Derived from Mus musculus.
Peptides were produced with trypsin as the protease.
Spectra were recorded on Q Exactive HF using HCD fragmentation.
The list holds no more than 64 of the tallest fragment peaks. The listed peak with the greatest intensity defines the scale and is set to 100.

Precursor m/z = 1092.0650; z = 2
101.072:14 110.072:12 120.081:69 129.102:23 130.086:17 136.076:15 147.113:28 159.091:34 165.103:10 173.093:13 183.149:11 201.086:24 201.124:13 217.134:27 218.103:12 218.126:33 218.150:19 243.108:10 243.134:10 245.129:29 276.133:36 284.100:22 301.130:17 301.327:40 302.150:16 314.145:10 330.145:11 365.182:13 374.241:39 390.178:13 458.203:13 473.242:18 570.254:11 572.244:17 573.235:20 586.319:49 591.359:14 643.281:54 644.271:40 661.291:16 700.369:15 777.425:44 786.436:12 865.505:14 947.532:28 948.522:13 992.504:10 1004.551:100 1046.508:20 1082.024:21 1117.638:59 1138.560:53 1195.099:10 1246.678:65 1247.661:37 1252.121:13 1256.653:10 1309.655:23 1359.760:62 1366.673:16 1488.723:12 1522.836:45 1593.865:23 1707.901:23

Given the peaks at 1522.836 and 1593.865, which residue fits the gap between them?
Measured gap 71.029 versus residue mass 71.037: a match to alanine (A).

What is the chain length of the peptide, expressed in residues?
Residues: 20.

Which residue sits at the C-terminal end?
Phenylalanine [F].

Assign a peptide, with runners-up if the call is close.
EAFQNAYLELGGLGERVLGF (0.99)

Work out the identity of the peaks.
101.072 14 imm Q
110.072 12 none
120.081 69 imm F
129.102 23 none
130.086 17 none
136.076 15 imm Y
147.113 28 none
159.091 34 none
165.103 10 none
173.093 13 a2
183.149 11 none
201.086 24 b2
201.124 13 none
217.134 27 none
218.103 12 none
218.126 33 none
218.150 19 none
243.108 10 int. QN
243.134 10 int. LE
245.129 29 none
276.133 36 int. FQ
284.100 22 none
301.130 17 none
301.327 40 none
302.150 16 none
314.145 10 int. QNA
330.145 11 b3-H2O
365.182 13 none
374.241 39 none
390.178 13 int. FQN
458.203 13 b4-H2O
473.242 18 none
570.254 11 none
572.244 17 b5-H2O
573.235 20 b5-NH3
586.319 49 none
591.359 14 y5
643.281 54 b6-H2O
644.271 40 b6-NH3
661.291 16 b6
700.369 15 none
777.425 44 y7
786.436 12 none
865.505 14 none
947.532 28 y9
948.522 13 none
992.504 10 none
1004.551 100 y10
1046.508 20 none
1082.024 21 none
1117.638 59 y11
1138.560 53 none
1195.099 10 none
1246.678 65 y12
1247.661 37 none
1252.121 13 none
1256.653 10 none
1309.655 23 none
1359.760 62 y13
1366.673 16 none
1488.723 12 none
1522.836 45 y14
1593.865 23 y15
1707.901 23 y16

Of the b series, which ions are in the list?
b2 and b6.

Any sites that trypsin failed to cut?
No cut occurred after R16, so the count is 1.